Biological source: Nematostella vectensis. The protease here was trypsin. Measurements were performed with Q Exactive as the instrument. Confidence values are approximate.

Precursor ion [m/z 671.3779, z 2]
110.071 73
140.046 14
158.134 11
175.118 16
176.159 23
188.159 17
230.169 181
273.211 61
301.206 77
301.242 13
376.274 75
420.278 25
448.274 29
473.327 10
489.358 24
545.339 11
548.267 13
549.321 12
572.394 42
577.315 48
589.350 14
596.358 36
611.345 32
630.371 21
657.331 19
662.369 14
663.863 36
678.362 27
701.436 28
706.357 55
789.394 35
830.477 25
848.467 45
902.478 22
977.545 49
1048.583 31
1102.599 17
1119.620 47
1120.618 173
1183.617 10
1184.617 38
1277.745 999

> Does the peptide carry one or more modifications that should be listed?
Yes, it has a TMT 6/10/11-plex tag on the N-terminus, oxidation on M5 and a TMT 6/10/11-plex tag on K7.

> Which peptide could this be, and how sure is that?
(+229.16)-AFEEM(+15.99)IK(+229.16)
Estimated confidence: 99%
Could also be: -

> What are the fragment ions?
ion	m/z
y(1)	376.274
y(2)	489.358
b(1)	301.206
b(2)	448.274
b(3)	577.315
b(4)	706.357
y(3)-CH4SO	572.394
y(4)-CH4SO	701.436
y(5)-CH4SO	830.477
y(6)-CH4SO	977.545
b(5)-CH4SO	789.394
b(6)-CH4SO	902.478
a(1)	273.211
a(2)	420.278
a(3)	549.321
a(4)	678.362
p-H2O++	662.369
tag ion	230.169

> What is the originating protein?
Uncharacterized protein (NEMVEDRAFT_v1g248321, A7T095), residues 999 to 1005; number of other genes with the same peptide: 2.

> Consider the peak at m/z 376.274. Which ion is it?
m/z 376.274, ion y(1), the last residue (K), charge 1+.